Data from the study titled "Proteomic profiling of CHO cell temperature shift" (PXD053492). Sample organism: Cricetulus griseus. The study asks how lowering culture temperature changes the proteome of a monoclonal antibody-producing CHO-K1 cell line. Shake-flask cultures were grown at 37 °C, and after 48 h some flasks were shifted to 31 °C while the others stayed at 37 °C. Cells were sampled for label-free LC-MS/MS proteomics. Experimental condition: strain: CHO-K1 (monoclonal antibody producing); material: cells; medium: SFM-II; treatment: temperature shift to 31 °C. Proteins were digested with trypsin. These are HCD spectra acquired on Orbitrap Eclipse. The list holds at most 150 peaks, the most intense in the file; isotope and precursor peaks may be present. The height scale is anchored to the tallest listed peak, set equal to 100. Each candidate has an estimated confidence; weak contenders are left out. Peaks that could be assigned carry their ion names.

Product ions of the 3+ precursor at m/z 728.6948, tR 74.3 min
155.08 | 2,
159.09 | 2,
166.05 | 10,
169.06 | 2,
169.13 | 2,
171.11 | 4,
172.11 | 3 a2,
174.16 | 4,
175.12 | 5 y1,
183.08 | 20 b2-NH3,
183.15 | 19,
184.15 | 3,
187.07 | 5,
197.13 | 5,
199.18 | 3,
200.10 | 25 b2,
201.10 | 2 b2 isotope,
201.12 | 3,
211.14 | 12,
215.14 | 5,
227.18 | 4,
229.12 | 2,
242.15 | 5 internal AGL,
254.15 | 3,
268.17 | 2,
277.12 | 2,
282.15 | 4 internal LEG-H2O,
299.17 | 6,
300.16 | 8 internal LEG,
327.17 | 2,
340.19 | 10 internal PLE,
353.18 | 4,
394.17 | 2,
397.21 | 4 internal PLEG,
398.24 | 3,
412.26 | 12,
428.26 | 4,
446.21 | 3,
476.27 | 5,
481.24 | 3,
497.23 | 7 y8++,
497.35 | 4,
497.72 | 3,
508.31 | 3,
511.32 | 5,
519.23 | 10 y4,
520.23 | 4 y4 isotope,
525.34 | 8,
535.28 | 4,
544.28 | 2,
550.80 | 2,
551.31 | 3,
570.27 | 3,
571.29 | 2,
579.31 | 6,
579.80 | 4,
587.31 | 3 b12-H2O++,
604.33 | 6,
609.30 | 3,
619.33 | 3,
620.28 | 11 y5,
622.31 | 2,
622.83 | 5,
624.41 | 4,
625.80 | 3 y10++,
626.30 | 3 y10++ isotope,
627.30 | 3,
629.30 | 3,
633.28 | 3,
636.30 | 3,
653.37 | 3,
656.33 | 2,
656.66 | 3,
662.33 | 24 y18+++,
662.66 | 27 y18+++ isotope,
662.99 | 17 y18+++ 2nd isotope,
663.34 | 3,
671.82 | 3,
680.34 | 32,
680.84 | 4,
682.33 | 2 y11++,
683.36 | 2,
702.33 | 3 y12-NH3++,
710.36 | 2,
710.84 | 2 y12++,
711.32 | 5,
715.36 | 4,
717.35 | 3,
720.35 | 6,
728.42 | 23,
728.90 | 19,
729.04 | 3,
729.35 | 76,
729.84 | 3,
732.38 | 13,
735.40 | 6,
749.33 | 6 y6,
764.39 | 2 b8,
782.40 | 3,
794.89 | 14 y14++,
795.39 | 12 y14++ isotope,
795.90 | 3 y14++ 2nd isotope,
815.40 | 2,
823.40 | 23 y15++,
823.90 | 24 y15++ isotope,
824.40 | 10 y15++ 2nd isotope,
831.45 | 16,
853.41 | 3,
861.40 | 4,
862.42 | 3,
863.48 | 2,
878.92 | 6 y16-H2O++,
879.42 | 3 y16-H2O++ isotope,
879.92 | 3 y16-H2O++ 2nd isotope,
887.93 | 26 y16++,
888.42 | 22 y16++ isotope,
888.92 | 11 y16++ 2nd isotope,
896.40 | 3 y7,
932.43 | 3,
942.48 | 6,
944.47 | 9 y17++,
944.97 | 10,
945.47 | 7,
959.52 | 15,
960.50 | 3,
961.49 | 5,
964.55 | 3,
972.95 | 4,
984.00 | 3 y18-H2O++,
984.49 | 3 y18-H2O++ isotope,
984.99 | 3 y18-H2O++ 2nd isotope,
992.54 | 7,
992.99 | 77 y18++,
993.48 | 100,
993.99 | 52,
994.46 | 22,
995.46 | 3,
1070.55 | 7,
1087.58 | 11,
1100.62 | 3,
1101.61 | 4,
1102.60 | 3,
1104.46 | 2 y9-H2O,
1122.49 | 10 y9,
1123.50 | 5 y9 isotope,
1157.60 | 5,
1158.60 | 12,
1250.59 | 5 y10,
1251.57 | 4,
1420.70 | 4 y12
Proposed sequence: AQPLEGPAGLKEPFETPSC(cam)R [99%]
PTMs: carbamidomethylation on C19
Molecular formula: C95H150N26O31S
Precursor error: -2.5 ppm
Bond coverage: 15 of 19
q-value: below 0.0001
Order not shown by the fragments: A1-Q2, P7-A8, P17-C19